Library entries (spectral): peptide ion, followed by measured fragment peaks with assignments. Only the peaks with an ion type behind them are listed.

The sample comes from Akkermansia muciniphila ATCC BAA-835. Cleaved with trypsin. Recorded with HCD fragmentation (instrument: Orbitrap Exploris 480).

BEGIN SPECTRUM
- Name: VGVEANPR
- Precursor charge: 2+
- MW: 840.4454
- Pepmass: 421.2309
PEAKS
112.087: 4 <Imm-R-NH3>
129.102: 76 <a2>
157.097: 14 <b2>
158.093: 4 <y1-NH3>
175.119: 24 <y1>
228.172: 7 <a3>
255.146: 7 <y2-NH3>
272.173: 10 <y2>
386.213: 5 <y3>
457.252: 42 <y4>
568.285: 7 <y5-H2O>
586.294: 75 <y5>
685.361: 25 <y6>
742.383: 100 <y7>
END SPECTRUM
Estimated confidence: 0.99